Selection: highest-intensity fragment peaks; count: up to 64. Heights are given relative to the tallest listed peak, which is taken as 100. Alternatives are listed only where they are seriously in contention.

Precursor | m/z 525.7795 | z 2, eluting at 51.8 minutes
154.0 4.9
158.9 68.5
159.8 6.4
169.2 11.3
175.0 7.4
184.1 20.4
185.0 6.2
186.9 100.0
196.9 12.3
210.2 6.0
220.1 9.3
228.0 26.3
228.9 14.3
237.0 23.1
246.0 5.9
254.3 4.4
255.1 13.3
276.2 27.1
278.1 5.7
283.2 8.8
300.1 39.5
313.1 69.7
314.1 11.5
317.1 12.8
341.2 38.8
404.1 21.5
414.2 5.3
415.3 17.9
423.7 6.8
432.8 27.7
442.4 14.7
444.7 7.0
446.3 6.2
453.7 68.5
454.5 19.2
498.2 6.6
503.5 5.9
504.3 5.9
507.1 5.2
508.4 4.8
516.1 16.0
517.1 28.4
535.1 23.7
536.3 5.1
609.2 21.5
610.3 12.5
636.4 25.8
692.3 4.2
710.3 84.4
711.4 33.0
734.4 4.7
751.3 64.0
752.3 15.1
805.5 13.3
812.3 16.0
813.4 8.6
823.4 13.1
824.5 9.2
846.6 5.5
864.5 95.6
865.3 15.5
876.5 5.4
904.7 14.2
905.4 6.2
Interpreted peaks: 246.0: y2 +VK; 317.1: y3 +A; 446.3: y4 +E; 609.2: y5 +Y; 710.3: y6 +T; 823.4: y7 +L; 453.7: y8++ +T(-h2o); 228.0: b3 +SGT(-h2o); 341.2: b4 +L; 734.4: b7 +TYE; 692.3: y6-H2O; 210.2: b3-H2O; 313.1: a4; 414.2: a5; 876.5: a9; 805.5: b8 or y7-H2O; 711.4: y6 isotope
Interpretation: SGT(-h2o)LTYEAVK
ID confidence: high
Also possible: S(-h2o)GTLTYEAVK (very low)
Chemical formula: C47H75N11O16
Error: +4.9 ppm
Backbone bonds with an ion: 7 of 9
Taxon: Escherichia coli
Residues the ladder does not order: S1-G2, V9-K10

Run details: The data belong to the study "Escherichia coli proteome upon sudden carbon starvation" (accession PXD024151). Source organism: Escherichia coli. Peptides were produced with trypsin as the protease. Run on LTQ Orbitrap Elite, fragmented with CID. MS2 resolution: low (0.5 m/z tolerance).